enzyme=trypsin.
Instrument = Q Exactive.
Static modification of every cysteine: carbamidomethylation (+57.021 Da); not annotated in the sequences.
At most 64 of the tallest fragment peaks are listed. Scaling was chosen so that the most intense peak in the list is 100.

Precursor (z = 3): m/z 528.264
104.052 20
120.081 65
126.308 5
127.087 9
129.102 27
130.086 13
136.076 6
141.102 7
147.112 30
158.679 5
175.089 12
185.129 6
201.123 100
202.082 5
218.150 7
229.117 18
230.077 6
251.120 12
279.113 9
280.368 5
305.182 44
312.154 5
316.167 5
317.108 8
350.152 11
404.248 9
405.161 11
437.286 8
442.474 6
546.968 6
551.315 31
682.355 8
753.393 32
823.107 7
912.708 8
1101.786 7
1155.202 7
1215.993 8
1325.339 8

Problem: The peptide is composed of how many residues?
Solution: 15 residues.

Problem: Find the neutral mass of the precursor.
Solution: Applying (m/z − 1.00728) × 3 yields 1581.770 Da.

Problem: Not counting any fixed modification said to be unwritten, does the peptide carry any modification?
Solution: Modifications to report: none.

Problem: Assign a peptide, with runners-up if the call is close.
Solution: DLTSNDAIAMFVSAK
P(correct): 99%

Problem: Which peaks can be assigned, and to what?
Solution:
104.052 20 Imm-M
120.081 65 Imm-F
126.308 5 ?
127.087 9 ?
129.102 27 y1-H2O+
130.086 13 y1-NH3+
136.076 6 ?
141.102 7 ?
147.112 30 y1+
158.679 5 ?
175.089 12 ?
185.129 6 int(AI)
201.123 100 a2+
202.082 5 int(SN)
218.150 7 y2+
229.117 18 b2+
230.077 6 int(ND)
251.120 12 int(MF-CO)
279.113 9 int(MF)
280.368 5 ?
305.182 44 y3+
312.154 5 b3-H2O+
316.167 5 int(IAM)
317.108 8 int(SND)
350.152 11 int(AMF)
404.248 9 y4+
405.161 11 ?
437.286 8 ?
442.474 6 ?
546.968 6 ?
551.315 31 y5+
682.355 8 y6+
753.393 32 y7+
823.107 7 ?
912.708 8 ?
1101.786 7 ?
1155.202 7 ?
1215.993 8 ?
1325.339 8 ?

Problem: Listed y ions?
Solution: y1, y2, y3, y4, y5, y6 and y7.

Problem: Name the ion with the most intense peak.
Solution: The peak at m/z 201.123 comes from a2+, that is, the first 2 residues (DL), charge 1+, minus CO.

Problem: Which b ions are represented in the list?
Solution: b2.